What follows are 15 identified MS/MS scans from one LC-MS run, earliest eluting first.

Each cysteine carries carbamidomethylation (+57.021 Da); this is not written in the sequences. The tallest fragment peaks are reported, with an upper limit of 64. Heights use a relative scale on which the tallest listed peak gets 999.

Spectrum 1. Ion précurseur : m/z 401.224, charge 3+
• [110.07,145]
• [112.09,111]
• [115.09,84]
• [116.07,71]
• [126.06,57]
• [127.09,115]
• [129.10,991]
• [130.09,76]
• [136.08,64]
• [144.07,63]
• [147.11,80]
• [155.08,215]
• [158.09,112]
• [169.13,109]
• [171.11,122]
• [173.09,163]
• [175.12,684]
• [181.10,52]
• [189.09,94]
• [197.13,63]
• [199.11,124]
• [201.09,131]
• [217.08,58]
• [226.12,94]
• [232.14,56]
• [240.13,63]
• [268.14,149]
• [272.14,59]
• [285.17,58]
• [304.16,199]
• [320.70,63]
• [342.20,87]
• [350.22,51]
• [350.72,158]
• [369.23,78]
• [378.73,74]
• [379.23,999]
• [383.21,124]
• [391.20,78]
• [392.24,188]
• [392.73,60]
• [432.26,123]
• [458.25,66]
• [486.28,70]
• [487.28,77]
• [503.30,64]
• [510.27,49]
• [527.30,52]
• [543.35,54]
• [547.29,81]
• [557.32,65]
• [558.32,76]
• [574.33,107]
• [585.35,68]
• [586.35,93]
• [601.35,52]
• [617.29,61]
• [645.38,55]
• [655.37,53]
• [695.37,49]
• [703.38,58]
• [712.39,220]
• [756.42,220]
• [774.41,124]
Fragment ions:
m/z 112.09: imm(R-NH3)
m/z 129.10: y1-H2O
m/z 130.09: y1-NH3
m/z 147.11: y1
m/z 432.26: y3
m/z 503.30: y4
m/z 574.33: y5
m/z 703.38: y6
m/z 774.41: y7
Sequence: VKAEAEAAREK
ID confidence: 90%
Order not fixed by the main ion series: V1-E4, R9-E10

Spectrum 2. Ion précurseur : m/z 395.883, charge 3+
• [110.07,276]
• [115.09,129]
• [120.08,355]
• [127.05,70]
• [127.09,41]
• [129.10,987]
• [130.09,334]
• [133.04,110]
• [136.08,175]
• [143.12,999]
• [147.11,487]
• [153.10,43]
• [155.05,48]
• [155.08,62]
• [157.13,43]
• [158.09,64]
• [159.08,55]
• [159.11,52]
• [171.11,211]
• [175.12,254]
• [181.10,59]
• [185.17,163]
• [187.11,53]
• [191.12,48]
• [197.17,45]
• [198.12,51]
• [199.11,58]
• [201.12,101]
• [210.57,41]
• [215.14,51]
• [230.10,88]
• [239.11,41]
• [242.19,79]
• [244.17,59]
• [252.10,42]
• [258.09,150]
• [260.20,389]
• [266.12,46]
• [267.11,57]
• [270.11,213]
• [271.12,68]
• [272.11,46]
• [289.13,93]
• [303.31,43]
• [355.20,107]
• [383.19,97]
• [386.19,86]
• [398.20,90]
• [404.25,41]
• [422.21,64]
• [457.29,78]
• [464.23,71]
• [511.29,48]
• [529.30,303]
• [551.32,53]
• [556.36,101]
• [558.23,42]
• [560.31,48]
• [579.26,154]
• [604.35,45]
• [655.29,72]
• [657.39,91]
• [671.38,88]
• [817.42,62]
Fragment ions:
m/z 129.10: y1-H2O
m/z 130.09: y1-NH3
m/z 133.04: imm(C(cam))
m/z 143.12: a2
m/z 147.11: y1
m/z 153.10: b2-H2O
m/z 171.11: b2
m/z 242.19: y2-H2O
m/z 244.17: a3
m/z 260.20: y2
m/z 270.11: int. PGD
m/z 383.19: int. PGDI
m/z 386.19: int. PCK
m/z 398.20: int. KPGD
m/z 511.29: y5-H2O
m/z 529.30: y5
m/z 655.29: int. PCKPGD
m/z 657.39: y6
m/z 817.42: y7
Sequence: GITPCKPGDIK
ID confidence: 99%
Order not fixed by the main ion series: G1-I2, T3-P4, P7-D9

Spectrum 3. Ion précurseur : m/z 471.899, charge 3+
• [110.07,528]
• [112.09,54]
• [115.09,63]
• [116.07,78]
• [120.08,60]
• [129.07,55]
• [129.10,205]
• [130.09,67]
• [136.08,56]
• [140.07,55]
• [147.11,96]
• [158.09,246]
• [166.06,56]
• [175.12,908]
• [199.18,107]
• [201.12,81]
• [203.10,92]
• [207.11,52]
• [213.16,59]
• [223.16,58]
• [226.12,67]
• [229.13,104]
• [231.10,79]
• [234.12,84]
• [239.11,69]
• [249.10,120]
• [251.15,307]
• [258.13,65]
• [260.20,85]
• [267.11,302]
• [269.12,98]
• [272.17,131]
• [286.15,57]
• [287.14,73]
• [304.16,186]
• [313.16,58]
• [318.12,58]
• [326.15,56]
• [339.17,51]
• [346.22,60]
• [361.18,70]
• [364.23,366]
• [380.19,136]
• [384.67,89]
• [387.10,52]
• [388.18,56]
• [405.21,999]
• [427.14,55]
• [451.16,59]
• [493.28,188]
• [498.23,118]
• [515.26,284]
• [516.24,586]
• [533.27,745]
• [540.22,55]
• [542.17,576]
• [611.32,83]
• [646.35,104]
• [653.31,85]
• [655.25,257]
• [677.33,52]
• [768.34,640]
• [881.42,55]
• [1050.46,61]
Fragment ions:
m/z 110.07: imm(H)
m/z 112.09: imm(R-NH3)
m/z 158.09: y1-NH3
m/z 175.12: y1
m/z 199.18: a2
m/z 203.10: int. TE-CO
m/z 223.16: int. LH-CO
m/z 231.10: int. TE
m/z 239.11: int. HE-CO
m/z 249.10: int. HE-H2O
m/z 251.15: int. LH
m/z 258.13: y4-H2O++
m/z 267.11: int. HE
m/z 286.15: y2-H2O
m/z 287.14: y2-NH3
m/z 304.16: y2
m/z 346.22: b3-H2O
m/z 364.23: b3
m/z 380.19: int. LHE
m/z 384.67: b6++
m/z 388.18: y3-NH3
m/z 405.21: y3
m/z 427.14: int. HEC
m/z 493.28: b4
m/z 515.26: y4-H2O
m/z 516.24: y4-NH3
m/z 533.27: y4
m/z 540.22: int. LHEC
m/z 542.17: int. HECD
m/z 646.35: y5
m/z 653.31: b5
m/z 768.34: b6
m/z 881.42: b7
m/z 1050.46: y8
Sequence: ILHECDLQTER
ID confidence: 90%
Alternative assignments: IHLECDLQTER [5%]
Order not fixed by the main ion series: I1-H3

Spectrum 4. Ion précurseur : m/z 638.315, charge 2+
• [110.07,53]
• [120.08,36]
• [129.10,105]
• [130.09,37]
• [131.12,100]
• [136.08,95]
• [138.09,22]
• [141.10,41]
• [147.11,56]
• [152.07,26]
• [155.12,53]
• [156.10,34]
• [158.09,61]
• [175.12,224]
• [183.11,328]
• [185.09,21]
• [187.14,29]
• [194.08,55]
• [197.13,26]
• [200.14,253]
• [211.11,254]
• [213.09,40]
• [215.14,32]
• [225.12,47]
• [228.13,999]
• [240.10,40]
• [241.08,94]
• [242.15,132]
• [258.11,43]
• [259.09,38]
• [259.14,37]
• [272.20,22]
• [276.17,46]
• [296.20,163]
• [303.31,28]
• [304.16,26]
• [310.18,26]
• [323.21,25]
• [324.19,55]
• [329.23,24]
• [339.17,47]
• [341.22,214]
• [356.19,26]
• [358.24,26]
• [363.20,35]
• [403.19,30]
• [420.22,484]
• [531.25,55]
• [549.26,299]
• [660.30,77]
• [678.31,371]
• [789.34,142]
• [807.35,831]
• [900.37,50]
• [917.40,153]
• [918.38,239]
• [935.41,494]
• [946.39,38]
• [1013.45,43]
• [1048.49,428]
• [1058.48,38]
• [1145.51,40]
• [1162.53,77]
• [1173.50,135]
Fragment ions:
m/z 158.09: y1-NH3
m/z 175.12: y1
m/z 200.14: a2
m/z 211.11: b2-NH3
m/z 228.13: b2
m/z 240.10: int. QE-H2O
m/z 241.08: int. EE-H2O
m/z 242.15: int. LQ
m/z 258.11: int. QE
m/z 259.09: int. EE
m/z 259.14: y2-NH3
m/z 276.17: y2
m/z 323.21: b3-H2O
m/z 324.19: b3-NH3
m/z 341.22: b3
m/z 356.19: int. NLQ
m/z 363.20: y3
m/z 403.19: y4-NH3
m/z 420.22: y4
m/z 531.25: y5-H2O
m/z 549.26: y5
m/z 660.30: y6-H2O
m/z 678.31: y6
m/z 789.34: y7-H2O
m/z 807.35: y7
m/z 917.40: y8-H2O
m/z 918.38: y8-NH3
m/z 935.41: y8
m/z 1048.49: y9
m/z 1145.51: y10-NH3
m/z 1162.53: y10
Sequence: LNLQEEEGSTR
ID confidence: 99%
Order not fixed by the main ion series: none

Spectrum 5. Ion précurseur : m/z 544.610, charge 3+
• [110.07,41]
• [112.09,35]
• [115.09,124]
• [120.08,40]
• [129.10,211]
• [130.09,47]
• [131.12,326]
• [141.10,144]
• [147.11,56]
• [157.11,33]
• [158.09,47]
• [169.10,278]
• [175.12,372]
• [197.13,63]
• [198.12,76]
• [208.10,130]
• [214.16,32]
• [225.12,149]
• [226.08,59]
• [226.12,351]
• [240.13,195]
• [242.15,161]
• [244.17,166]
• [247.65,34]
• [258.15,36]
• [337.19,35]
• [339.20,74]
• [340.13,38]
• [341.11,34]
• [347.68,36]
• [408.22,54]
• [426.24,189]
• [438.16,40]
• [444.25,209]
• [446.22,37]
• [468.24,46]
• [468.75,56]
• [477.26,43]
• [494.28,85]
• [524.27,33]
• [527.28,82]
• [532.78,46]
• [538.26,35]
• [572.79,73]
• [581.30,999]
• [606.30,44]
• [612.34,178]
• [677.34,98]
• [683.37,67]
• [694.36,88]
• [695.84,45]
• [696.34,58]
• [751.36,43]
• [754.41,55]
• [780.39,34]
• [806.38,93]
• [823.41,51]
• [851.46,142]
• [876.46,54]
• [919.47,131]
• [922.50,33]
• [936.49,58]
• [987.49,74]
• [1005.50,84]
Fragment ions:
m/z 112.09: imm(R-NH3)
m/z 157.11: y1-H2O
m/z 158.09: y1-NH3
m/z 175.12: y1
m/z 198.12: int. PQ-CO
m/z 214.16: a2
m/z 225.12: b2-NH3
m/z 226.12: int. PQ
m/z 242.15: b2
m/z 247.65: y3++
m/z 339.20: int. PQL
m/z 347.68: y5++
m/z 468.24: int. PQLE
m/z 468.75: y7++
m/z 477.26: y3-NH3
m/z 494.28: y3
m/z 524.27: y8-NH3++
m/z 532.78: y8++
m/z 572.79: y9-NH3++
m/z 581.30: y9++
m/z 606.30: y4-NH3
m/z 677.34: y5-NH3
m/z 694.36: y5
m/z 695.84: y11++
m/z 696.34: b6
m/z 751.36: y12-NH3++
m/z 806.38: y6-NH3
m/z 823.41: y6
m/z 919.47: y7-NH3
m/z 936.49: y7
Sequence: LQNDPQLEAEYRR
ID confidence: 99%
Order not fixed by the main ion series: L1-Q2, N3-D4, A9-E10, Y11-R12

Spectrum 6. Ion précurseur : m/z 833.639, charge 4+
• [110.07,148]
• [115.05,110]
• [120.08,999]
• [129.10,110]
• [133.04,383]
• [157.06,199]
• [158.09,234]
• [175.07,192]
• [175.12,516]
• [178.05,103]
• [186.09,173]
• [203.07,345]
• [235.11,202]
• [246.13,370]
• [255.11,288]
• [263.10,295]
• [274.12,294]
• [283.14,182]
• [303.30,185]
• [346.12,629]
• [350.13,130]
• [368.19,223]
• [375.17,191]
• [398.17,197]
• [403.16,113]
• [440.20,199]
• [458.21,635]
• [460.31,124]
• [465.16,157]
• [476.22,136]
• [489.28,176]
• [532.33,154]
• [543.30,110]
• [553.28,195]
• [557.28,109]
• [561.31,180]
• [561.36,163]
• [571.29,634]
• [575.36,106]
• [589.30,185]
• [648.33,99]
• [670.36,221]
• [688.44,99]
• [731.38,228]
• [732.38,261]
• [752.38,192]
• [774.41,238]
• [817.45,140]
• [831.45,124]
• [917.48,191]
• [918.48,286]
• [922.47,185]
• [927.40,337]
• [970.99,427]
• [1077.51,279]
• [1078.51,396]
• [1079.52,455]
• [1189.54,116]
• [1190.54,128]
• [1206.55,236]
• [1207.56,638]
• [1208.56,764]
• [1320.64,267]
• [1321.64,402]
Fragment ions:
m/z 110.07: imm(H)
m/z 120.08: imm(F)
m/z 158.09: y1-NH3
m/z 175.07: a2
m/z 175.12: y1
m/z 203.07: b2
m/z 283.14: int. PGQ
m/z 350.13: b3
m/z 398.17: int. DPGQ
m/z 465.16: b4
m/z 752.38: y14++
m/z 774.41: y7
m/z 922.47: y17++
m/z 970.99: y18++
Sequence: SDFDPGQDTYQHPPKDSSGQRVDVSPTSQR
ID confidence: 90%
Order not fixed by the main ion series: S1-D2, P5-H12, P14-D16, S17-D23, V24-Q29

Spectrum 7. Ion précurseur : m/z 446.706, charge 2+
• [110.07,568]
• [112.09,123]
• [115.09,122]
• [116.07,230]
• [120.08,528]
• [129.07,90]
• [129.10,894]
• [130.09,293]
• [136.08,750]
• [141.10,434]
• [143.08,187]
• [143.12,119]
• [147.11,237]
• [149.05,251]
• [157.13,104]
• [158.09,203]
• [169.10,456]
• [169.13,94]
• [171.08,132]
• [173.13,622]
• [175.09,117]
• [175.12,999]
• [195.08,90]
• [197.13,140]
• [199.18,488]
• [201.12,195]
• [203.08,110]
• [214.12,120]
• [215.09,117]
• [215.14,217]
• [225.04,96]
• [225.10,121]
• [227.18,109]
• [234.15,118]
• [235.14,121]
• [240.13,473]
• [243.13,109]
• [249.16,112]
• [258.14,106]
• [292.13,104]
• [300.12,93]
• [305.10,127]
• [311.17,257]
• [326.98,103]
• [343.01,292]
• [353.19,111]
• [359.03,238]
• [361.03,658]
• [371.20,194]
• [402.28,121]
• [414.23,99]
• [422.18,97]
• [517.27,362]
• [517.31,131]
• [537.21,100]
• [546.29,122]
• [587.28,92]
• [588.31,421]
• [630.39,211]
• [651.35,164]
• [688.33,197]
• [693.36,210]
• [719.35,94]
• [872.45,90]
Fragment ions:
m/z 112.09: imm(R-NH3)
m/z 158.09: y1-NH3
m/z 175.12: y1
m/z 305.10: b2
m/z 517.27: y5
m/z 588.31: y6
m/z 719.35: y7
Sequence: [Acetyl]-MMAAAAER
ID confidence: 90%
Order not fixed by the main ion series: A4-E7

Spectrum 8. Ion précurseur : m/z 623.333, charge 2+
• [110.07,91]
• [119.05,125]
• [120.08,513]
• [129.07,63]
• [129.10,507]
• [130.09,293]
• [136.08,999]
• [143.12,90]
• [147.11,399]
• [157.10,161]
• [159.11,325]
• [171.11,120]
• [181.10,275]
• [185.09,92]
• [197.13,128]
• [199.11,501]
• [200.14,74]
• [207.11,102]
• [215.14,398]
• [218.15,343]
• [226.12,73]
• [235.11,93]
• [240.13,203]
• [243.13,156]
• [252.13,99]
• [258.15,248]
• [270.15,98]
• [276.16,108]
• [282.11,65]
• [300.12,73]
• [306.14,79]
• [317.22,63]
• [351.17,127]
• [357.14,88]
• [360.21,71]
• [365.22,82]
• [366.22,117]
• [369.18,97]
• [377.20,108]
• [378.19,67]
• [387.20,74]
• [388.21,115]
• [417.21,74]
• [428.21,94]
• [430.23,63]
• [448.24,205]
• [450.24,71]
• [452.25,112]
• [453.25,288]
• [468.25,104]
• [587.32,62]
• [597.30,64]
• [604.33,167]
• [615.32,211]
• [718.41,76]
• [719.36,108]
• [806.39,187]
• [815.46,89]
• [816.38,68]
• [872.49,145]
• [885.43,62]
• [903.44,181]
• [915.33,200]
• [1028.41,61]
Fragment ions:
m/z 129.10: y1-H2O
m/z 130.09: y1-NH3
m/z 147.11: y1
m/z 200.14: y2-H2O
m/z 215.14: a2
m/z 218.15: y2
m/z 243.13: b2
m/z 317.22: y3
m/z 718.41: y7
m/z 815.46: y8
m/z 872.49: y9
Sequence: ELMGPSNSLVAK
ID confidence: 99%
Order not fixed by the main ion series: E1-L2, S6-L9

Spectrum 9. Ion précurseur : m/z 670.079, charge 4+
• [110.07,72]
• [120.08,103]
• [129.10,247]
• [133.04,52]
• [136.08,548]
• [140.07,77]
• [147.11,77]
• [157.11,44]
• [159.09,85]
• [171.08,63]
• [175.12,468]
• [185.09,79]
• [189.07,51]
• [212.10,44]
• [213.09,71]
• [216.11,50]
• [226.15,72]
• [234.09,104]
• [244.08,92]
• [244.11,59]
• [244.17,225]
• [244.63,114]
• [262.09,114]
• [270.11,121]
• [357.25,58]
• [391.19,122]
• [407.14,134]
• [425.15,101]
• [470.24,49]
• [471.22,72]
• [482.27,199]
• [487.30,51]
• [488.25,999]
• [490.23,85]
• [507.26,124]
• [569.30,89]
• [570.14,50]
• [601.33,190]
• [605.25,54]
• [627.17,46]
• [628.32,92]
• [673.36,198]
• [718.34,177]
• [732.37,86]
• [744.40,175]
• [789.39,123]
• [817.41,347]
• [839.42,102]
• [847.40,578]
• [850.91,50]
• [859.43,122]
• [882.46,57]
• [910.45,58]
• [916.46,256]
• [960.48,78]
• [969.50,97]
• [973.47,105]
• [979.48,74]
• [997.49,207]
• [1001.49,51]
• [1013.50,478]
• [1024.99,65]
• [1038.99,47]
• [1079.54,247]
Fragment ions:
m/z 136.08: imm(Y)
m/z 157.11: y1-H2O
m/z 175.12: y1
m/z 189.07: int. GM
m/z 226.15: int. PK
m/z 244.63: y4++
m/z 391.19: y3
m/z 470.24: y4-H2O
m/z 471.22: y4-NH3
m/z 482.27: b4
m/z 488.25: y4
m/z 569.30: b5
m/z 601.33: y5
m/z 732.37: b6
m/z 789.39: y7
m/z 847.40: b7
m/z 850.91: b14++
m/z 960.48: b8
m/z 973.47: b17++
m/z 1038.99: b18++
Sequence: RPIDSYDLPKREDDTSGMLPTDR
ID confidence: 99%
Order not fixed by the main ion series: R1-D4, P9-D14, T15-S16, T21-D22
Looks chimeric with: GWLRDPNASPGDAGEQAIR, charge 3, m/z 670.67; its peaks: b2 244.11, y4 487.30, b5 628.32, y6 673.36, y7 744.40, b7 839.42, y8 859.43, b8 910.45, b9 997.49, y10 1013.50

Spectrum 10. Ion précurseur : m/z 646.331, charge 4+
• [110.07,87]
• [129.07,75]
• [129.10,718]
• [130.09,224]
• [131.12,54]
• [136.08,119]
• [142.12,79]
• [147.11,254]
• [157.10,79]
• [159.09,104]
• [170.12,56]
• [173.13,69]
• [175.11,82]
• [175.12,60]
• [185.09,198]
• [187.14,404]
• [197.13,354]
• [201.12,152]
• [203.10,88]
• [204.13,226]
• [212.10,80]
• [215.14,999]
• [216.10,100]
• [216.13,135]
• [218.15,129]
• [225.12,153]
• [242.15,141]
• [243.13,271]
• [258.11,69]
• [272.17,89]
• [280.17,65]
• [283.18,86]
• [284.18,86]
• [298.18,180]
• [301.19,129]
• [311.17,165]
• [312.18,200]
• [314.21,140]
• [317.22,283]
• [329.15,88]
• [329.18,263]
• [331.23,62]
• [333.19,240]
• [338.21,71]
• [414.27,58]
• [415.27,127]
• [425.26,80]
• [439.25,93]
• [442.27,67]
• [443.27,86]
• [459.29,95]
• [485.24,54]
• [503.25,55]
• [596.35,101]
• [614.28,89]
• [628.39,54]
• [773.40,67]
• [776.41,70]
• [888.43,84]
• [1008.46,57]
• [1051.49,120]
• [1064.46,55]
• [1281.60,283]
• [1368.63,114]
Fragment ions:
m/z 110.07: imm(H)
m/z 129.10: y1-H2O
m/z 130.09: y1-NH3
m/z 147.11: y1
m/z 201.12: y2-NH3
m/z 215.14: a2
m/z 218.15: y2
m/z 225.12: b2-H2O
m/z 243.13: b2
m/z 314.21: y3-NH3
m/z 329.15: int. QEA
m/z 331.23: y3
m/z 338.21: b3-H2O
m/z 439.25: b4-H2O
m/z 442.27: y4-NH3
m/z 459.29: y4
m/z 596.35: y5
m/z 1281.60: y11
m/z 1368.63: y12
Sequence: ELLTTLQEASKSPGENCQHQLAK
ID confidence: 90%
Order not fixed by the main ion series: E1-L2, L3-K11, P13-Q18

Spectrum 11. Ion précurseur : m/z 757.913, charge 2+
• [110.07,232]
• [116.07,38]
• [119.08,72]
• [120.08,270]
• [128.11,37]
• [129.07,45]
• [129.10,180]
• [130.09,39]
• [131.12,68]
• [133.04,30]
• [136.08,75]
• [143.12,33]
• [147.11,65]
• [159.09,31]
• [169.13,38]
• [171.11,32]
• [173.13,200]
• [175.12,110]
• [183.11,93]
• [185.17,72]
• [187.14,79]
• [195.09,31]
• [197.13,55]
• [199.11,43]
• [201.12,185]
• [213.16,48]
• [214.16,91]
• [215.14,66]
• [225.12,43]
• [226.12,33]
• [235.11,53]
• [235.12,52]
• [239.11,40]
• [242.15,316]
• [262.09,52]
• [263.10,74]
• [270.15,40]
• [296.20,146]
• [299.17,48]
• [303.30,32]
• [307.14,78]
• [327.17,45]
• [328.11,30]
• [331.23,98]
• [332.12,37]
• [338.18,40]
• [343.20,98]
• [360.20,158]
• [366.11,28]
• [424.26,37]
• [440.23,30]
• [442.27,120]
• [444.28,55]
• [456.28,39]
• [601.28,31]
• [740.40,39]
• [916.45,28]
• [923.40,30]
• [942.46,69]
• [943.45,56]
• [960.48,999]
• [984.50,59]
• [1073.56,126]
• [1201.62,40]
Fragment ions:
m/z 171.11: int. PT-CO
m/z 173.13: a2
m/z 175.12: y1
m/z 183.11: b2-H2O
m/z 187.14: int. TL-CO
m/z 197.13: int. TL-H2O
m/z 199.11: int. PT
m/z 201.12: b2
m/z 214.16: int. LQ-CO
m/z 215.14: int. TL
m/z 242.15: int. LQ
m/z 296.20: b3-H2O
m/z 343.20: int. TLQ
m/z 360.20: y3
m/z 424.26: b4-H2O
m/z 442.27: b4
m/z 456.28: int. TLQI
m/z 601.28: int. PTSSLD
m/z 942.46: y9-H2O
m/z 943.45: y9-NH3
m/z 960.48: y9
m/z 1073.56: y10
m/z 1201.62: y11
Sequence: VTLQIPTSSLDANR
ID confidence: 90%
Order not fixed by the main ion series: V1-T2, P6-D11, A12-N13

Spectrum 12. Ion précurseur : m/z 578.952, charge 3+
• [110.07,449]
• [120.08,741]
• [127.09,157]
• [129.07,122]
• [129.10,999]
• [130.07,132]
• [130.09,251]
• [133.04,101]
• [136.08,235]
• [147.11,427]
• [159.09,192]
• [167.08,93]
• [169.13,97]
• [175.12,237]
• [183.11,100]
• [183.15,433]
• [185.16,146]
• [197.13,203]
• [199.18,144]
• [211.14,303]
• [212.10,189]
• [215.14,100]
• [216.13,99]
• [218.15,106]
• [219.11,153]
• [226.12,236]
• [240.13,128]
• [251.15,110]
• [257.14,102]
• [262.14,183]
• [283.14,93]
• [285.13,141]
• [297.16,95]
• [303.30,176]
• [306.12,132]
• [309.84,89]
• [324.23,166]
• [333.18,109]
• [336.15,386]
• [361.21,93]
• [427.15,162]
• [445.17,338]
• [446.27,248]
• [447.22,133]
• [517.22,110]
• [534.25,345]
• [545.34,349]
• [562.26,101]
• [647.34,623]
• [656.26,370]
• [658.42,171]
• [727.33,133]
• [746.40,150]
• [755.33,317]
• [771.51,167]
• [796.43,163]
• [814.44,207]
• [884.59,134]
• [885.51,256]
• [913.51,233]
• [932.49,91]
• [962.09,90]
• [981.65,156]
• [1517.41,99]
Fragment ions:
m/z 129.10: y1-H2O
m/z 130.09: y1-NH3
m/z 133.04: imm(C(cam))
m/z 147.11: y1
m/z 333.18: y3
m/z 447.22: y4
m/z 517.22: y5-NH3
m/z 534.25: y5
m/z 647.34: y6
m/z 746.40: y7
Sequence: SGTNCLENLVISNGEK
ID confidence: 90%
Order not fixed by the main ion series: S1-L9, G14-E15

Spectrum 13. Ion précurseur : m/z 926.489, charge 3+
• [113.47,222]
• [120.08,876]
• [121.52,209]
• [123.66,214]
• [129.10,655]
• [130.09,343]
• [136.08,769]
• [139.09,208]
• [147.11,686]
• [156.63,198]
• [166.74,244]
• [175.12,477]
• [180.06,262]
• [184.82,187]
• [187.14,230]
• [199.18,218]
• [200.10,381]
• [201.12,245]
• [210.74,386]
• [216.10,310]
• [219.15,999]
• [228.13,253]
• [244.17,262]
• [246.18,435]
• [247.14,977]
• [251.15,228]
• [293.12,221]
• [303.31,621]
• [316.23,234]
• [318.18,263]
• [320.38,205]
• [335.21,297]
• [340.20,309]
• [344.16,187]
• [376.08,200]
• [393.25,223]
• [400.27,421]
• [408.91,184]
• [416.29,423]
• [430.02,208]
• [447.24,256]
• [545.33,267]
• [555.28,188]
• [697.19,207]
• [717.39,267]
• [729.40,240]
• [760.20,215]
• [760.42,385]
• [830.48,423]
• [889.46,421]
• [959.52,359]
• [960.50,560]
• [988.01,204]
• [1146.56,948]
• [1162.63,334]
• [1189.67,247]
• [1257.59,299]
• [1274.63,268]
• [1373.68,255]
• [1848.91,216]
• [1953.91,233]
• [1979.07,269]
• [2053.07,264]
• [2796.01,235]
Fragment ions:
m/z 120.08: imm(F)
m/z 129.10: y1-H2O
m/z 130.09: y1-NH3
m/z 136.08: imm(Y)
m/z 147.11: y1
m/z 200.10: int. AQ
m/z 216.10: int. SQ
m/z 219.15: a2
m/z 228.13: int. VQ
m/z 246.18: y2
m/z 247.14: b2
m/z 318.18: b3
m/z 340.20: int. PNK
m/z 416.29: y4
m/z 545.33: y5
m/z 717.39: int. PNKYTL
m/z 760.42: y7
m/z 889.46: y8
m/z 960.50: y9
m/z 988.01: y18-H2O++
m/z 1146.56: y11
m/z 1162.63: b10
m/z 1257.59: y12-NH3
m/z 1274.63: y12
Sequence: FVAQPNKYTLIEVQGEAESQEAVVK
ID confidence: 99%
Order not fixed by the main ion series: F1-V2, Q4-L10, I11-V13, G15-E16, S19-Q20, A22-V23

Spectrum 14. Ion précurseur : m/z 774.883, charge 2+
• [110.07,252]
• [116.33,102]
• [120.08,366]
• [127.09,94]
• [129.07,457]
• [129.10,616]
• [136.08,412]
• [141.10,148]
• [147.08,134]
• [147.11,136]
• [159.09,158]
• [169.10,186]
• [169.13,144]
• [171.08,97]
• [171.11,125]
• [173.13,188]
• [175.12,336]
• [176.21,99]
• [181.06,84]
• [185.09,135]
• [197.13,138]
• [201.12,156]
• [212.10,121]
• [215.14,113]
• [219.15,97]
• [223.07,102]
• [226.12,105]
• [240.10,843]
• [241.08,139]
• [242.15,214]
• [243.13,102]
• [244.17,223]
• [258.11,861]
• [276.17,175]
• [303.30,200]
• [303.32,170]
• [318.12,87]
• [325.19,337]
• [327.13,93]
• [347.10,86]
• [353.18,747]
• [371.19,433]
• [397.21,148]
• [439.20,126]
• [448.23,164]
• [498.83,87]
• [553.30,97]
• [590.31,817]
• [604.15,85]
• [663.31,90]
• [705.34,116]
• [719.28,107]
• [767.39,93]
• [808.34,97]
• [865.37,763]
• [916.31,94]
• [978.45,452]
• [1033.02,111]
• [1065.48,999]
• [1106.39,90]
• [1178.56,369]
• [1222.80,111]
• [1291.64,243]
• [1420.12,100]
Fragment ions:
m/z 173.13: int. LS-CO
m/z 175.12: y1
m/z 201.12: int. LS
m/z 240.10: b2-H2O
m/z 241.08: b2-NH3
m/z 242.15: int. QL
m/z 258.11: b2
m/z 318.12: y2-NH3
m/z 347.10: int. CDA
m/z 353.18: b3-H2O
m/z 371.19: b3
m/z 448.23: y3
m/z 553.30: b5-H2O
m/z 590.31: y5
m/z 705.34: y6
m/z 865.37: y7
m/z 978.45: y8
m/z 1065.48: y9
m/z 1178.56: y10
m/z 1291.64: y11
Sequence: EQLLSICDAALCR
ID confidence: 99%
Order not fixed by the main ion series: E1-Q2, L11-C12

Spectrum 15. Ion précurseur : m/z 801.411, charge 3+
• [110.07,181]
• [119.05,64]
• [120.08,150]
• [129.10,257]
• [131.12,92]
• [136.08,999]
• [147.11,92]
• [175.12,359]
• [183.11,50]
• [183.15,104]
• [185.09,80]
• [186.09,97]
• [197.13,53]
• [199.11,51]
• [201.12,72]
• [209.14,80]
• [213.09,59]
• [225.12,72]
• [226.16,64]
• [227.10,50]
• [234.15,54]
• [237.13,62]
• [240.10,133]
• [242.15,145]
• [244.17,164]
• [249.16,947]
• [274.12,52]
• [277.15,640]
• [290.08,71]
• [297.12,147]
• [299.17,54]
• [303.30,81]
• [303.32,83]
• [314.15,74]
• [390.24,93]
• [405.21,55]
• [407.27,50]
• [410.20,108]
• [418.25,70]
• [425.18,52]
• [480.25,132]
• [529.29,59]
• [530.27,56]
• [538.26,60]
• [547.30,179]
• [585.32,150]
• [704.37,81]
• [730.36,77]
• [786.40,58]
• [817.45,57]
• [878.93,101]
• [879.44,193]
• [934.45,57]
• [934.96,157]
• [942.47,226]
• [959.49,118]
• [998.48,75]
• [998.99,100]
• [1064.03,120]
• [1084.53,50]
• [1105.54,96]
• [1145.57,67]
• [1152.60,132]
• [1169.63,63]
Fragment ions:
m/z 136.08: imm(Y)
m/z 175.12: y1
m/z 183.11: int. SL-H2O
m/z 185.09: int. PS
m/z 186.09: int. QG
m/z 199.11: int. EP-CO
m/z 201.12: int. SL
m/z 227.10: int. EP
m/z 242.15: int. LQ
m/z 249.16: a2
m/z 274.12: int. LC
m/z 277.15: b2
m/z 290.08: int. CE
m/z 299.17: int. GQL
m/z 314.15: int. QQG
m/z 390.24: b3
m/z 405.21: int. YLQ
m/z 418.25: y3
m/z 480.25: y8++
m/z 529.29: y4-H2O
m/z 530.27: y4-NH3
m/z 547.30: y4
m/z 585.32: y10++
m/z 786.40: y13++
m/z 878.93: y15++
m/z 879.44: y15++ 13C
m/z 934.45: y16-NH3++
m/z 942.47: y8-NH3
m/z 959.49: y8
m/z 998.48: y17-NH3++
m/z 998.99: y17-NH3++ 13C
m/z 1105.54: b19-H2O++
m/z 1152.60: y10-NH3
m/z 1169.63: y10
Sequence: LYLQQGQLCEPLPSLDESRR
ID confidence: 90%
Order not fixed by the main ion series: L1-Y2, G6-Q7, L8-E10, P11-L12, P13-D16, S18-R19

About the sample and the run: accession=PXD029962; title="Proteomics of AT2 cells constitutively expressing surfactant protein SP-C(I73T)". Sample origin: Mus musculus. AT2 cells isolated, proteins extracted by MPLEx, reduced, alkylated, trypsin digested, C18 desalted; nanoLC (70 cm C18) on Q Exactive HF-X, data-dependent HCD, label-free. Experimental condition: strain: C57BL/6J; material: isolated lung alveolar type 2 cells; genotype: Sftpc I73T knock-in (I73T/CreERT). Enzymatic digestion was performed using trypsin. Fragmented by HCD.